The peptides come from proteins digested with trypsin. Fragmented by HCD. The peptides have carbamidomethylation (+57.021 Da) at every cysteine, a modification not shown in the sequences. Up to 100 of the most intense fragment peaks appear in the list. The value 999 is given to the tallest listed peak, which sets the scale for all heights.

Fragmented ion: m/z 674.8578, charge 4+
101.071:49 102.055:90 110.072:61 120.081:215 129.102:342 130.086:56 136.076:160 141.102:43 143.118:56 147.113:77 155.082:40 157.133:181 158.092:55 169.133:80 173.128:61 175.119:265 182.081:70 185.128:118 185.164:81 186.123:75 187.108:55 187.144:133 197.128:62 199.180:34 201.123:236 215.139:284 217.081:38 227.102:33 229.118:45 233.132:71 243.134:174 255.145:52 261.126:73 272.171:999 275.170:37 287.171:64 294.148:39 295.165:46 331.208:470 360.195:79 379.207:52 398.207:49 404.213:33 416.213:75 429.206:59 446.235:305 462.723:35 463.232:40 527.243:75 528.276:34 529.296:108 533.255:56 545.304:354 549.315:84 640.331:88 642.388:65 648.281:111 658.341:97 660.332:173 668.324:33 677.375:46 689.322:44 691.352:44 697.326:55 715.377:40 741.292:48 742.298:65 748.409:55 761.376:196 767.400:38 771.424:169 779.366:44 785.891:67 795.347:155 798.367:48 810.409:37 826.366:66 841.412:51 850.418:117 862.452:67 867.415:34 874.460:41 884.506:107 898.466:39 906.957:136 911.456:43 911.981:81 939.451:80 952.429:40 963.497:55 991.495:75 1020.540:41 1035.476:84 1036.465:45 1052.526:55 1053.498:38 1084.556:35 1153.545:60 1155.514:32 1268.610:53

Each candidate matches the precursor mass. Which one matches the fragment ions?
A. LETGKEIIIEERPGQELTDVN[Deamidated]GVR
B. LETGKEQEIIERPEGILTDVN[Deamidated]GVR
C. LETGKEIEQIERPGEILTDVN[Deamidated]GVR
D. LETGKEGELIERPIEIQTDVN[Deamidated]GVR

A - LETGKEIIIEERPGQELTDVN[Deamidated]GVR. Ion types: b and y; matched: 18 for A, 12 for B, 14 for C and 10 for D.

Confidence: confident
Peak assignments:
331.208	y3
545.304	y5
446.235	y4
215.139	a2
175.119	y1
761.376	y7
243.134	b2
660.332	y6
771.424	b7
906.957	y16(2+)
850.418	y15(2+)
529.296	b5
884.506	b8
658.341	b6
102.055	imm(E)
640.331	b6-H2O
911.981	b16(2+)
416.213	internal ETGK
785.891	y14(2+)
287.171	internal TGK
429.206	y4-NH3
963.497	y17(2+)
158.092	y1-NH3
1268.610	y12-NH3
841.412	y15-H2O(2+)
101.071	imm(Q)
874.460	y8
1084.556	y19(2+)
528.276	y5-NH3